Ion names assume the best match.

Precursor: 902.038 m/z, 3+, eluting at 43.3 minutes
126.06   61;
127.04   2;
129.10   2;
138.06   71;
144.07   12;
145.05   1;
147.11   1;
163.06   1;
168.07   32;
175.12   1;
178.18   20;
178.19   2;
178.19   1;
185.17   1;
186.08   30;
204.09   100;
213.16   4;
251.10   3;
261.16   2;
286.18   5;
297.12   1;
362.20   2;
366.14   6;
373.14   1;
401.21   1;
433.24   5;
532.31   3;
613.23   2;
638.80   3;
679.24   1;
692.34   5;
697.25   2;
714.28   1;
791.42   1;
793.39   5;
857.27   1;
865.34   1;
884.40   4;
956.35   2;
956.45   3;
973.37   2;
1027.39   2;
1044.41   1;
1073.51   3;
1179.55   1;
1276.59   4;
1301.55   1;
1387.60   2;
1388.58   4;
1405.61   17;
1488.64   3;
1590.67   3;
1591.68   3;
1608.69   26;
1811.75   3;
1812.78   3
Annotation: 147.11 = y1, 261.16 = y2, 362.20 = y3, 433.24 = y4, 532.31 = y5, 692.34 = y6, 793.39 = y7, 956.45 = y8, 613.23 = b5, 714.28 = b6, 973.37 = b8, 1044.41 = b9, 129.10 = y1-H2O, 697.25 = b6-NH3, 857.27 = b7-NH3, 956.35 = b8-NH3, 1027.39 = b9-NH3, 251.10 = a2, 138.06 = ox HexNAc fragment, 144.07 = ox HexNAc fragment, 168.07 = ox HexNAc-2H2O, 186.08 = ox HexNAc-H2O, 204.09 = ox HexNAc, 366.14 = ox HexHexNAc, 1405.61 = Y0, 1608.69 = Y1
Candidate sequences:
#1 DYGNYTC[Carbamidomethyl]VATNK, glycosylated (about 1298 Da of glycan, composition uncertain) | probable
Neutral mass: 2703.092 Da

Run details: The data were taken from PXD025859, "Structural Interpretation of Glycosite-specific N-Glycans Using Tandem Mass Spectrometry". Experimental condition: organism: Mus musculus; material: brain; treatment: fucosidase. The proteins underwent trypsin digestion. Mass spectrometer: Orbitrap Fusion Lumos. Fragmentation method: HCD.